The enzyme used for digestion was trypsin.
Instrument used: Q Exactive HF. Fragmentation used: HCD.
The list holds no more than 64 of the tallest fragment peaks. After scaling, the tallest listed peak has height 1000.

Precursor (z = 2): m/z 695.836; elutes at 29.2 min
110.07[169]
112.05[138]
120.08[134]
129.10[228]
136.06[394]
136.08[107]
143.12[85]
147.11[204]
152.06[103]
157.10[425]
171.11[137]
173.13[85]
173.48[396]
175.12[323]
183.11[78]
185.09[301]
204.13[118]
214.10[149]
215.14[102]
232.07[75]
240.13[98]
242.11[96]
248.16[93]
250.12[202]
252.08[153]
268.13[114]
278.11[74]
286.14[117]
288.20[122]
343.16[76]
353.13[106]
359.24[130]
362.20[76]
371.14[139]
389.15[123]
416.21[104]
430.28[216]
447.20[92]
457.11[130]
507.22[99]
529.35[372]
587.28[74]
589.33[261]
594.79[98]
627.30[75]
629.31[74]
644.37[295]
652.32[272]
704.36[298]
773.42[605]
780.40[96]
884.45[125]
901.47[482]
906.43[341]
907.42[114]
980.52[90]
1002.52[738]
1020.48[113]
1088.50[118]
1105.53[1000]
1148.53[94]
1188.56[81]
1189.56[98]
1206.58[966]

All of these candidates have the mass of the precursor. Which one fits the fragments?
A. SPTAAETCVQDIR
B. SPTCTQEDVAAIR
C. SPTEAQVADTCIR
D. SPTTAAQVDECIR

SPTCTQEDVAAIR, labeled B. b and y ions matched to peaks: 7 for A, 15 for B, 7 for C and 7 for D.

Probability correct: 0.99
Assignments:
175.12,y(1)
288.20,y(2)
359.24,y(3)
430.28,y(4)
529.35,y(5)
644.37,y(6)
773.42,y(7)
901.47,y(8)
1002.52,y(9)
1105.53,y(10)
1206.58,y(11)
652.32,y(12)(2+)
185.09,b(2)
286.14,b(3)
389.15,b(4)
884.45,y(8)-NH3
1088.50,y(10)-NH3
1188.56,y(11)-H2O
1189.56,y(11)-NH3
594.79,y(11)-H2O(2+)
268.13,b(3)-H2O
371.14,b(4)-H2O
157.10,a(2)
143.12,internal VA-CO
171.11,internal VA